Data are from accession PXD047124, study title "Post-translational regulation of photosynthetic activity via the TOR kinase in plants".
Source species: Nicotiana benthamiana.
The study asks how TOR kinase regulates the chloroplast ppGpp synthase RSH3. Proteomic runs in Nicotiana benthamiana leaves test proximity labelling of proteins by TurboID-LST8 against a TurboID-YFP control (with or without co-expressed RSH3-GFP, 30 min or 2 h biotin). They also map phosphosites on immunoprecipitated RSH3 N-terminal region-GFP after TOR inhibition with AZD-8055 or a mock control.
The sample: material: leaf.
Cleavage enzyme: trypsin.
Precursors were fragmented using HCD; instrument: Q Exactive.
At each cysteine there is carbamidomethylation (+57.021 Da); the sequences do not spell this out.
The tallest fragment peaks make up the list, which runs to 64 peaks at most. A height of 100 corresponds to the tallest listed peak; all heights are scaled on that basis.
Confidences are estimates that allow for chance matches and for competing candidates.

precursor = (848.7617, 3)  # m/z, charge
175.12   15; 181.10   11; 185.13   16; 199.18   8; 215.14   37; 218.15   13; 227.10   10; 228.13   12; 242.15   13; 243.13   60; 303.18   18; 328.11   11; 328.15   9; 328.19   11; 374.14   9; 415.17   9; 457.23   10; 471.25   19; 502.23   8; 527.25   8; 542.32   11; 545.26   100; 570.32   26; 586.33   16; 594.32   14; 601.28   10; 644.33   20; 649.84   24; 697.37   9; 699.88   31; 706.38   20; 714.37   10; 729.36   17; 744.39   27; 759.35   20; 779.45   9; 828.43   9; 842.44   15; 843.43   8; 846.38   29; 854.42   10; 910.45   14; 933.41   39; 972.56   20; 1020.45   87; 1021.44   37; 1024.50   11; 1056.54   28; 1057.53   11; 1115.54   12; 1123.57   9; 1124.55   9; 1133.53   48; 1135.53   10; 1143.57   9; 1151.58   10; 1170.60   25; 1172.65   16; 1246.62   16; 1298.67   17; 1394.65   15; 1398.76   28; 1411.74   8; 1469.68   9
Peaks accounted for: 218.15 y2; 545.26 y5; 644.33 y6; 759.35 y7; 846.38 y8; 933.41 y9; 1020.45 y10; 1133.53 y11; 1246.62 y12; 1151.58 y21++; 243.13 b2; 471.25 b4; 570.32 b5; 1170.60 b10; 1298.67 b11; 649.84 b11++; 1411.74 b12; 706.38 b12++; 527.25 y5-H2O; 1115.54 y11-H2O; 697.37 b12-H2O++; 215.14 a2; 542.32 a5; 227.10 int(PE); 228.13 int(VQ); 242.15 int(QL); 328.11 int(PDD); 328.19 int(LDV); 374.14 int(PEM[Oxidation]); 457.23 int(ELDV); 502.23 int(KPEM[Oxidation])
Possible peptides: {"LELDVKPEM[Oxidation]VQLLSSSDVPDDAK": "secure"}
PTMs: oxidation on M9
Molecular formula: C109H182N26O41S
Calculated monoisotopic mass: 2543.2677 Da
Precursor mass error: -1.7 ppm
Intensity explained: 60%
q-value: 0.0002
Measured neutral mass: 2543.263 Da
Residues the ladder does not order: L1-E2, L3-D4, K6-V10, P19-D21, A22-K23